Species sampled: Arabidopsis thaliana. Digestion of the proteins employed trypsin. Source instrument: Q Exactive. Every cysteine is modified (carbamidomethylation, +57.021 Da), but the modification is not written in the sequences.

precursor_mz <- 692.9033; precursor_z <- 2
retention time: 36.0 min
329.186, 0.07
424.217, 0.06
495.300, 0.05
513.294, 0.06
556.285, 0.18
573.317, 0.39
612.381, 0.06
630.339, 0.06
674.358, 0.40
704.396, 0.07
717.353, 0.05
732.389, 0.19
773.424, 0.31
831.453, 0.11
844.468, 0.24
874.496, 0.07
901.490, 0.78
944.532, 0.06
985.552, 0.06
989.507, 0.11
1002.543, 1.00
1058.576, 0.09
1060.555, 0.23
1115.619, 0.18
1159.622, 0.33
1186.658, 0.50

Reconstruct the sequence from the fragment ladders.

Neutral precursor mass: 1383.792 Da, from m/z 692.9033 at charge 2+.

y ions read from the C-terminal end; the starting point is water plus a proton (19.018):
y? 573.317: +554.299 = an open gap
y? 674.358: +101.041 = T
y? 773.424: +99.066 = V
y? 844.468: +71.044 = A
y? 901.490: +57.022 = G
y? 1002.543: +101.053 = T
y? 1115.619: +113.076 = L/I
y? 1186.658: +71.039 = A
The last y ion falls 198.14 short of MH+, which corresponds to possibly V + V

So far the sequence reads <198.14>ALTGAVT<554.299>, with masses in place of the unread parts. Leu and Ile weigh the same, so both are written L.

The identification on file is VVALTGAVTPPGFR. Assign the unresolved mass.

Gap 198.14 -> VV (198.137)
Gap 554.299 -> PPGFR (554.297)
The peptide's calculated mass is 1383.787 Da.

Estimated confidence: 99%
Annotation:
556.285	y5-NH3
573.317	y5
612.381	b7
674.358	y6
773.424	y7
844.468	y8
901.490	y9
1002.543	y10
1115.619	y11
1186.658	y12